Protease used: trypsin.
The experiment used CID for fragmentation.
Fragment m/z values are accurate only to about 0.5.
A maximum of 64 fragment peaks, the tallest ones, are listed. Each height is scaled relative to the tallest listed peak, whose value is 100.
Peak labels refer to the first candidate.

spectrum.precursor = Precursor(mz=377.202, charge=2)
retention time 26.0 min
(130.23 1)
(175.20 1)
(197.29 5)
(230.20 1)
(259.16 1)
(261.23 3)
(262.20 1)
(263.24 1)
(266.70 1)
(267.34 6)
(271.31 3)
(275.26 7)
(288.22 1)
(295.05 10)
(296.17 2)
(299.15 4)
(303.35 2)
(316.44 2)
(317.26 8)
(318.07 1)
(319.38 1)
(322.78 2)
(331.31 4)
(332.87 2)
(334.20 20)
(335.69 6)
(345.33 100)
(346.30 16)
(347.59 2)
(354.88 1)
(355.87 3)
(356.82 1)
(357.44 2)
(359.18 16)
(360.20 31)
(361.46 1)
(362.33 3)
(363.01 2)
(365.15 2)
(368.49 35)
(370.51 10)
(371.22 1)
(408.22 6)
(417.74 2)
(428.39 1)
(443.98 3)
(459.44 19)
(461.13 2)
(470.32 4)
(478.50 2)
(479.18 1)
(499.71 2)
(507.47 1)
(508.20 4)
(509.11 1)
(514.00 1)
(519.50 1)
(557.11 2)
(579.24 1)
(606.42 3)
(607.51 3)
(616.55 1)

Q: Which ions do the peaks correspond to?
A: 275.26: y3 +GAK, 459.44: y5 +LA, 606.42: y6 +F, 295.05: b2 +M[Oxidation]F, 408.22: b3 +L, 267.34: a2, 368.49: prec-18^2

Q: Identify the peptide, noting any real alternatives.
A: M[Oxidation]FLAGAK 95%

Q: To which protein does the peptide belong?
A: DhaL domain-containing protein (SAMN02745229_02239, A0A1M5ZGR2, Butyrivibrio fibrisolvens), residues 14 to 20; number of other genes with the same peptide: 1.